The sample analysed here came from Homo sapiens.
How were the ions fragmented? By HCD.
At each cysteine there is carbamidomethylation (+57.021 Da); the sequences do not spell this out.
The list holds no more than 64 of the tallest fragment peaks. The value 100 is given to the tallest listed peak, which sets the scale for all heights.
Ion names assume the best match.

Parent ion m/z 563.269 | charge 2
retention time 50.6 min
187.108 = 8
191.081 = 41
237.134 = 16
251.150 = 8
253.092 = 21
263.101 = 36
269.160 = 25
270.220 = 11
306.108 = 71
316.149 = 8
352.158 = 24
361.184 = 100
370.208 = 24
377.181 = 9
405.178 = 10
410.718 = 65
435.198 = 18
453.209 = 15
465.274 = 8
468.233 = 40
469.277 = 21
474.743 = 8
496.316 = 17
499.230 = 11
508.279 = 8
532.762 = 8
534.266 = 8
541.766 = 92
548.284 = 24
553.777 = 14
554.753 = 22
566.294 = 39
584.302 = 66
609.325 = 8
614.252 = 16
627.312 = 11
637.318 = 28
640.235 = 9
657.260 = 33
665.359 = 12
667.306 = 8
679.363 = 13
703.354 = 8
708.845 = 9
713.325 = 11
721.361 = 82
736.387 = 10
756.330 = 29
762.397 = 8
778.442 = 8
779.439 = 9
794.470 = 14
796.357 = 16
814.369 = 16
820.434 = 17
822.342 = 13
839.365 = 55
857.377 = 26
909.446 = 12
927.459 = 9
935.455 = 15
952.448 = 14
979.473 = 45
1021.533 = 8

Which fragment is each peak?
- 269.160: y2 +LH
- 370.208: y3 +T
- 469.277: y4 +V
- 584.302: y5 +D
- 721.361: y6 +H
- 361.184: y6++
- 820.434: y7 +V
- 410.718: y7++
- 935.455: y8 +D
- 468.233: y8++
- 191.081: b1 +(carb)-F
- 306.108: b2 +D
- 405.178: b3 +V
- 657.260: b5 +HD
- 756.330: b6 +V
- 857.377: b7 +T
- 251.150: y2-H2O
- 566.294: y5-H2O
- 703.354: y6-H2O
- 839.365: b7-H2O
- 952.448: b8-H2O
- 377.181: a3
- 554.753: precursor-NH3++
- 237.134: VH internal
- 253.092: HD internal
- 316.149: DVT internal
- 352.158: DVH internal
- 453.209: HDVT internal

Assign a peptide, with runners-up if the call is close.
* (carb)-FDVHDVTLH (prob. 99%)

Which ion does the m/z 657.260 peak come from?
That's b5 at m/z 657.260, in other words the first 5 residues (FDVHD), charge 1+.

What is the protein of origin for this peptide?
Elongation factor 2 (EEF2, P13639), residues 702 to 710.

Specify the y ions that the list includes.
y2, y3, y4, y5, y6, y7 and y8.

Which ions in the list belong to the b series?
b1, b2, b3, b5, b6 and b7.